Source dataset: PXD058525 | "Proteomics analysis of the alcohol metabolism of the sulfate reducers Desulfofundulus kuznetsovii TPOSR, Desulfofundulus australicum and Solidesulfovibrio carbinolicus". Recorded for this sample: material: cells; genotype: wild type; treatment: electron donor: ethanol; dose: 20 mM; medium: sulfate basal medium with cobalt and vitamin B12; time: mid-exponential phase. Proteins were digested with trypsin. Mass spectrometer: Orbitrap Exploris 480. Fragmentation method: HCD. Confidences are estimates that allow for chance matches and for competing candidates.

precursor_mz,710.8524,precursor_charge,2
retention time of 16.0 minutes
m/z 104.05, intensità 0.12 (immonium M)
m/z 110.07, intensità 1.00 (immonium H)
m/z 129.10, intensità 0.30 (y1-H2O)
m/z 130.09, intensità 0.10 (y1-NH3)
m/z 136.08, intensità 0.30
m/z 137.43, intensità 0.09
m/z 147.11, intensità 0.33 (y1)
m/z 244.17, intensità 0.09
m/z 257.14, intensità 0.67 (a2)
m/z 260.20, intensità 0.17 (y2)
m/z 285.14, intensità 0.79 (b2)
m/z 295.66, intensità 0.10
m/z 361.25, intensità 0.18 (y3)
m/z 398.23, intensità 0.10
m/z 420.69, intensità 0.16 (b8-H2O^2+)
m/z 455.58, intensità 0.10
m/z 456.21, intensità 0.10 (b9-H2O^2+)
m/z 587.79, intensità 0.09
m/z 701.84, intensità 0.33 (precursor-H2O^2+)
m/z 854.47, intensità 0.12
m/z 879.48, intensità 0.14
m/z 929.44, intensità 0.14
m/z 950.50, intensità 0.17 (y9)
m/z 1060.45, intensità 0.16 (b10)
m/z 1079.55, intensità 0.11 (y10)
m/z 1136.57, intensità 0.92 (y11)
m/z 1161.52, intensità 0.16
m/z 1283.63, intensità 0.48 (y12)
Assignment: HFGEASQTAMTLK
Reliability: high, 99%
Formula: C61H97N17O20S
Theoretical neutral mass: 1419.6816 Da
Backbone bonds with an ion: 7 of 12
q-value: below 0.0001
Protein: diguanylate cyclase (C3Y92_04890, A0A4P6HHL2)
Measured neutral mass: 1419.690 Da
Residues whose order the peaks leave open: A5-M10